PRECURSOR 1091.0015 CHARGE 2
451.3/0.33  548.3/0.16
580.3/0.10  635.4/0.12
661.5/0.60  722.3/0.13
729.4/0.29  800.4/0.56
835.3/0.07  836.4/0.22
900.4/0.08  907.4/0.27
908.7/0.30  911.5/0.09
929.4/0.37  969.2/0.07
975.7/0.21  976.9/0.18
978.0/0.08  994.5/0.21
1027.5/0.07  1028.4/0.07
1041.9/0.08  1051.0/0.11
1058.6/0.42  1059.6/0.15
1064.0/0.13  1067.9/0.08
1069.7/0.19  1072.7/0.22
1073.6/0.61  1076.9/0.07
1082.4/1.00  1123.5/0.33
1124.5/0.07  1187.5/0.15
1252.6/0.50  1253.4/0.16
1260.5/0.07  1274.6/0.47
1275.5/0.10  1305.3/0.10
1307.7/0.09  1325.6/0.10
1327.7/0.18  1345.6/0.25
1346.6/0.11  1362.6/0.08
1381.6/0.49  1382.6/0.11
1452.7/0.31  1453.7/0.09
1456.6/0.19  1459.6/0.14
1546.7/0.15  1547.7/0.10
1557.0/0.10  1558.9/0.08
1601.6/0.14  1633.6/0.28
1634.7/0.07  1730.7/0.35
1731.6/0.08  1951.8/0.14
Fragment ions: 451.3: y1 +K[TMTpro]; 580.3: y2 +E; 729.4: y3 +C[Methylthio]; 800.4: y4 +A; 929.4: y5 +E; 1058.6: y6 +E; 1187.5: y7 +E; 1274.6: y8 +S; 1345.6: y9 +A; 1459.6: y10 +N; 1546.7: y11 +S; 1633.6: y12 +S; 548.3: b2 +[TMTpro]-NE; 635.4: b3 +S; 722.3: b4 +S; 836.4: b5 +N; 907.4: b6 +A; 994.5: b7 +S; 1123.5: b8 +E; 1252.6: b9 +E; 1381.6: b10 +E; 1452.7: b11 +A; 1601.6: b12 +C[Methylthio]; 1730.7: b13 +E; 911.5: y5-H2O; 1082.4: precursor-H2O²⁺; 1059.6: y6 13C; 1124.5: b8 13C; 1253.4: b9 13C; 1275.5: y8 13C; 1346.6: y9 13C; 1382.6: b10 13C; 1453.7: b11 13C; 1547.7: y11 13C; 1634.7: y12 13C; 1731.6: b13 13C
Matches: {"[TMTpro]-NESSNASEEEAC[Methylthio]EK[TMTpro]": "99%"}
Modified residues: a TMTpro tag on the N-terminus, methylthio (MMTS) blocking on C12 and a TMTpro tag on K14; Molecular formula: C74[13C]14H143N19[15N]4O36S2; Bond coverage: 12 of 13; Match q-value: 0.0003; From protein: Ran-binding protein 3 (RANBP3, Q9H6Z4); Location: 238-251; Order not fixed by the main ion series: N1-E2

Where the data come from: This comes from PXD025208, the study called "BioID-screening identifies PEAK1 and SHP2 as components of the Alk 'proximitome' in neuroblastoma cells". Sample source (organism): Homo sapiens. Experimental condition: strain: neuroblastoma cell line expressing inducible ALK-BirA*; material: cells; extract: streptavidin pull-down of biotinylated proteins. For digestion, trypsin was used. Instrument: Orbitrap Fusion Lumos (fragmentation by CID). MS2 resolution: low (0.5 m/z tolerance).